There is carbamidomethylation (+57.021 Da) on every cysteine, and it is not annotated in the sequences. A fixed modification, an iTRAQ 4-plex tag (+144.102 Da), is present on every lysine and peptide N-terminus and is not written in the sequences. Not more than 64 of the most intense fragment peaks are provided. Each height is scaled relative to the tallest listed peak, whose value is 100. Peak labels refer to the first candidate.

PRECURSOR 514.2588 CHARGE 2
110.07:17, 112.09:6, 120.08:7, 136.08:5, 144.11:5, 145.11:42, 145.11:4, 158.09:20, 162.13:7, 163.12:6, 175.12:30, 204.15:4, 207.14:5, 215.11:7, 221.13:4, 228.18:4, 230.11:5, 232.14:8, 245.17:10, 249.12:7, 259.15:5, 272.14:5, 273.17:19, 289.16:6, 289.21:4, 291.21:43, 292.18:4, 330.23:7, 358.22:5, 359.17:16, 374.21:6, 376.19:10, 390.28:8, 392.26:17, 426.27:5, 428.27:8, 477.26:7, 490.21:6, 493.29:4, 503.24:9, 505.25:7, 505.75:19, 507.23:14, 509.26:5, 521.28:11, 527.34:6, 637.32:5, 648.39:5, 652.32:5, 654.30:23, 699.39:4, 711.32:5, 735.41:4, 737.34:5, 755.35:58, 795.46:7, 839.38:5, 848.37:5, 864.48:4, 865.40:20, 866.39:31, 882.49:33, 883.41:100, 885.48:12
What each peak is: 175.12 = y1; 232.14 = y2; 289.16 = y3; 376.19 = y4; 507.23 = y5; 654.30 = y6; 755.35 = y7; 273.17 = b1; 374.21 = b2; 521.28 = b3; 652.32 = b4; 158.09 = y1-NH3; 215.11 = y2-NH3; 272.14 = y3-NH3; 359.17 = y4-NH3; 490.21 = y5-NH3; 737.34 = y7-H2O; 245.17 = a1; 493.29 = a3; 505.25 = precursor-H2O^2+; 505.75 = precursor-NH3^2+; 112.09 = immonium R-NH3; 120.08 = immonium F; 145.11 = cleaved tag
Plausible peptides:
- QTFMSGGR (prob. 99%)
Chemical formula: C40[13C]3H70N13[15N]O13S
Cleavages seen: 7 of 7
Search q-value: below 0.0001
Source protein: Dynein, axonemal, heavy chain 6 (Dnah6, E9Q0B6)
Protein positions: 3137-3144
Organism: Mus musculus
Measured neutral mass: 1026.503 Da
Stretches of unproven order: none

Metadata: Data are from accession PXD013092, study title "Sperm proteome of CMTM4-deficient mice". Taxonomy: Mus musculus. Pooled sperm proteins reduced with DTT, alkylated with iodoacetamide, trypsin digested overnight, iTRAQ labelled; analysed on a Q Exactive. Conditions of this sample: material: sperm; itraq mix: Cmtm4 knockout and wild type. Protein cleavage by trypsin. Analysis was carried out on Q Exactive.